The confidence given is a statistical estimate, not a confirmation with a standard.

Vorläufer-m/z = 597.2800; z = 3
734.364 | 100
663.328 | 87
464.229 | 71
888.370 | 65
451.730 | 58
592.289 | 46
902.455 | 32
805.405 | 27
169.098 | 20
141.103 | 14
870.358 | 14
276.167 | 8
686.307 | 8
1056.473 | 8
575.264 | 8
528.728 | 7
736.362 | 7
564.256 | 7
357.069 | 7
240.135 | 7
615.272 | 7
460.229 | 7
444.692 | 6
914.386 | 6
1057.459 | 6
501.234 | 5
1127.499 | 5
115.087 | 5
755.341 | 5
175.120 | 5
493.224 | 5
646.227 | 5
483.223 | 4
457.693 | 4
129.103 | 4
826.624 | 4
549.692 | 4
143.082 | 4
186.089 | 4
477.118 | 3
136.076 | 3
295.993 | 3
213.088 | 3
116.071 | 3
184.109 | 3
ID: NKEEGGASDPAAAQGMTR (confidence 95%)
Elemental formula: C70H116N24O29S
Share of listed intensity explained: 90%
Backbone bonds with an ion: 11 of 17
From protein: Complexin-4 (CPLX4, Q7Z7G2)
Protein positions: 25-42
Protein's organism: Homo sapiens
Observed mass: 1788.818 Da
Ions assigned:
- 734.364: y7
- 663.328: y6
- 464.229: y4
- 888.370: b9
- 451.730: y9²⁺
- 592.289: y5
- 902.455: y9
- 805.405: y8
- 169.098: internal PA
- 141.103: internal PA-CO
- 870.358: b9-H2O
- 276.167: y2
- 686.307: b7
- 1056.473: b11
- 575.264: y5-NH3
- 528.728: b11²⁺
- 564.256: b12²⁺
- 240.135: internal PAA
- 615.272: b6
- 444.692: b9²⁺
- 501.234: b4
- 1127.499: b12
- 115.087: internal AA-CO
- 755.341: b8-H2O
- 175.120: y1
- 493.224: b10²⁺
- 483.223: b4-H2O
- 143.082: internal AA
- 186.089: internal QG
- 213.088: internal DP

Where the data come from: The sample was prepared from Homo sapiens. Tandem mass spectra were obtained by HCD.